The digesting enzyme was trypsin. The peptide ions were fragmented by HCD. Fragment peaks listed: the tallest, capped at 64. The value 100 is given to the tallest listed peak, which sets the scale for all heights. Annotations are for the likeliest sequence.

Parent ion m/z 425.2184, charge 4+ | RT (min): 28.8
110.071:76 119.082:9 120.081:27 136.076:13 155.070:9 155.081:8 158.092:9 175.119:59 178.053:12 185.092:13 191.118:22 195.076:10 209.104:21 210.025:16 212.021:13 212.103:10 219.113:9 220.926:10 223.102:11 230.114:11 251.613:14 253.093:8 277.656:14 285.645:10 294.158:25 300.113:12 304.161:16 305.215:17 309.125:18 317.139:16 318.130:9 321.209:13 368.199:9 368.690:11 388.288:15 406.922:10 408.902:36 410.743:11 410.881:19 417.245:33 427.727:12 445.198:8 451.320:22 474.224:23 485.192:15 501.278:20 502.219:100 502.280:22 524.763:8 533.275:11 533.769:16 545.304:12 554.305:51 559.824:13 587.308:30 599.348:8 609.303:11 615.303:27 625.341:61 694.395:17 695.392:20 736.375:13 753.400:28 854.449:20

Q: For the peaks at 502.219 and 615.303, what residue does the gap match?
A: The two peaks differ by 113.084; this matches leucine or isoleucine (L/I), residue mass 113.084.

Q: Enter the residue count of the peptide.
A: 14 residues in total.

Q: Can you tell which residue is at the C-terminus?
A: Arginine (R)

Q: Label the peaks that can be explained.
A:
y1 175.119
y2 304.161
y3 417.245
y4 554.305
y4++ 277.656
y5 625.341
y6 753.400
y7 854.449
y7++ 427.727
b2 317.139
b3 445.198
b3++ 223.102
b4 502.219
b4++ 251.613
b5 615.303
y1-NH3 158.092
y6-NH3 736.375
y6-H2O++ 368.199
y6-NH3++ 368.690
y9-H2O++ 533.275
y9-NH3++ 533.769
b2-NH3 300.113
b4-NH3 485.192
a4 474.224
a5 587.308
internal-AH 209.104
internal-QT-H2O 212.103
internal-QT 230.114
immonium H 110.071

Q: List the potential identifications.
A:
  C(+57.02)RQGLQTTQAHLER: 0.99

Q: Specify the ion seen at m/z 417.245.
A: The signal at m/z 417.245 is annotated y3: the last 3 residues (LER), charge 1+.